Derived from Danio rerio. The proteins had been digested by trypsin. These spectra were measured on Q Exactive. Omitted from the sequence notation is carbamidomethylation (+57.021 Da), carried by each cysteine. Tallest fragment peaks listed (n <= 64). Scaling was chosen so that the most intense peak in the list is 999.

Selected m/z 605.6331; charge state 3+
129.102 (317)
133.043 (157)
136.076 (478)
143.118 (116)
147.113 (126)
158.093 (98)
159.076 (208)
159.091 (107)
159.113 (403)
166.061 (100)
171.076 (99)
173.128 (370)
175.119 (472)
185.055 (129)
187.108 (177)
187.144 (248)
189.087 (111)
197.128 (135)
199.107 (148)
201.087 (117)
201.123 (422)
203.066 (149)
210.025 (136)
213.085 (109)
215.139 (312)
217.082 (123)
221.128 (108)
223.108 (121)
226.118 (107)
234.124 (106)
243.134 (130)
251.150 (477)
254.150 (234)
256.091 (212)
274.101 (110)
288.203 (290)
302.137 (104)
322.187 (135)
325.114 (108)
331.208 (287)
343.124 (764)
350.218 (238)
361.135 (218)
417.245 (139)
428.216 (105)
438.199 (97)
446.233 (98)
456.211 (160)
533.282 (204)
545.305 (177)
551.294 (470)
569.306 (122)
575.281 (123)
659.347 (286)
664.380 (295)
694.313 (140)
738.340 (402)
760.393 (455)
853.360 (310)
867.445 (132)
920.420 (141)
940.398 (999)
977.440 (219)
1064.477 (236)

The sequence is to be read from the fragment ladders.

Precursor record: m/z 605.6331 | charge 3+ | neutral mass 1813.877 Da.

y-ion ladder, read starting at the C-terminus, from H2O plus a proton (19.018):
y1 175.119: +156.101 = R
y2 288.203: +113.084 = L/I
y3 417.245: +129.042 = E
y4 545.305: +128.060 = Q
y5 659.347: +114.042 = N
y6 760.393: +101.046 = T
y7 920.420: +160.027 = C(+57.02)
y8 977.440: +57.020 = G
y9 1064.477: +87.037 = S
What is left from the last y ion to MH+: 750.41 = a stretch of undetermined residues

b series from the N-terminal end, starting value H+ (1.007):
b2 251.150: +250.143 = a gap that could be H + L/I
b3 350.218: +99.068 = V
b5 551.294: +201.076 = a gap that could be N + S
b6 664.380: +113.086 = L/I

b 664.380 plus y 1064.477 differs from the neutral mass plus two protons by 87.04 = S

The steps fix <250.143>V<201.076>LSSGCTNQELR, where a mass stands for residues that they leave open. I and L are not distinguished.

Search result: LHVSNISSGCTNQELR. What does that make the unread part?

LH accounts for the 250.143 gap (calc. 250.143).
SN accounts for the 201.076 gap (calc. 201.075).
Its calculated mass is 1813.874 Da, and the precursor gives 1813.877.

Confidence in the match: 99%
What each peak is: y1 = 175.119 | y2 = 288.203 | y3 = 417.245 | y4 = 545.305 | y5 = 659.347 | y6 = 760.393 | y7 = 920.420 | y8 = 977.440 | y9 = 1064.477 | b2 = 251.150 | b3 = 350.218 | b5 = 551.294 | b6 = 664.380 | y1-NH3 = 158.093 | b5-H2O = 533.282 | imm. C(cam) = 133.043